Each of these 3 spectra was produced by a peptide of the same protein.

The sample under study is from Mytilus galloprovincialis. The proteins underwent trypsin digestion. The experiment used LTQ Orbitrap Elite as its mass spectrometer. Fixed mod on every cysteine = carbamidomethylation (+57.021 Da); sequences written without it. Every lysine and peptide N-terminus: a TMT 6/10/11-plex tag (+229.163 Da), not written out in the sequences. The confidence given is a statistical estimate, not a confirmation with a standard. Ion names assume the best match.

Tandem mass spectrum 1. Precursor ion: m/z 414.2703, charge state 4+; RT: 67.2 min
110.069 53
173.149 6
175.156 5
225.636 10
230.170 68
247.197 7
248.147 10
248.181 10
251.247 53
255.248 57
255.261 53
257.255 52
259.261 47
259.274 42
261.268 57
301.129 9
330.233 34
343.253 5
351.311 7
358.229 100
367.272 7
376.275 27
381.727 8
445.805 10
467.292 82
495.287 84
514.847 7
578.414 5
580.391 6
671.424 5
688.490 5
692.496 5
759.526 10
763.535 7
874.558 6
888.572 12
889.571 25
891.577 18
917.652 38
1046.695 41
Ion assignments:
* 110.069 = imm(H)
* 230.170 = tag ion
* 248.147 = b2++
* 330.233 = a1
* 358.229 = b1
* 367.272 = y2++
* 376.275 = y1
* 467.292 = a2
* 495.287 = b2
* 514.847 = y5-H2O++
* 580.391 = y6++
* 671.424 = int. EALK
* 917.652 = y4
* 1046.695 = y5
Candidate sequences:
  QHIEALKK | 0.90

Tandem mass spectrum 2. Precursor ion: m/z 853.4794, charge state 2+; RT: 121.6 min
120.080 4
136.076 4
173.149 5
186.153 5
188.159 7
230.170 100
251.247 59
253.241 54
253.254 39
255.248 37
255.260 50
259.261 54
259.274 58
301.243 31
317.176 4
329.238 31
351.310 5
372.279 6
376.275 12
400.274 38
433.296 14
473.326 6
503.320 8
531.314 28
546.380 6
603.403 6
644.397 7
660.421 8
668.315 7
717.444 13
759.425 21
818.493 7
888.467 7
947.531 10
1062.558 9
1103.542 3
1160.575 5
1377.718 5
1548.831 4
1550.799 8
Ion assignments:
* 230.170 = tag ion
* 301.243 = a1
* 329.238 = b1
* 372.279 = a2
* 376.275 = y1
* 400.274 = b2
* 433.296 = y2
* 503.320 = a3
* 531.314 = b3
* 546.380 = y3
* 603.403 = y4
* 644.397 = b4
* 660.421 = y5
* 717.444 = y6
* 759.425 = b5
* 818.493 = y7
* 888.467 = b6
* 947.531 = y8
* 1062.558 = y9
* 1160.575 = b10
* 1377.718 = y12
Candidate sequences:
  VAMIDETGGGLGK | 0.99

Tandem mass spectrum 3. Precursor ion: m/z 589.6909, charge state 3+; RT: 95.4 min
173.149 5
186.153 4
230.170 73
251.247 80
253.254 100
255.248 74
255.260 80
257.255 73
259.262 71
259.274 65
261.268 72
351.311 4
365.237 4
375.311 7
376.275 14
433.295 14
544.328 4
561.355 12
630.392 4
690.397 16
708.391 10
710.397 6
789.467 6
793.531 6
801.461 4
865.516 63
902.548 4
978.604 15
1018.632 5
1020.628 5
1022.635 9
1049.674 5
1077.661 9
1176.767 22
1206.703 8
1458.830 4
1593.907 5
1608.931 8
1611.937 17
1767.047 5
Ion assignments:
* 230.170 = tag ion
* 365.237 = a1
* 376.275 = y1
* 433.295 = y2
* 544.328 = y3-NH3
* 561.355 = y3
* 690.397 = y4
* 789.467 = y5
* 865.516 = b3
* 902.548 = y6
* 978.604 = b4
* 1049.674 = a5
* 1077.661 = b5
* 1206.703 = b6
* 1767.047 = p
Candidate sequences:
  YKDLVEQGK | 0.99

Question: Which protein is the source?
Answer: MICOS complex subunit MIC60 (MGAL_10B032260, A0A8B6F587).

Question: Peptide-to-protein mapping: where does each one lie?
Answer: QHIEALKK (224-231), YKDLVEQGK (330-338), VAMIDETGGGLGK (605-617).

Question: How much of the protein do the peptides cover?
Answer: 30/715 residues (4%).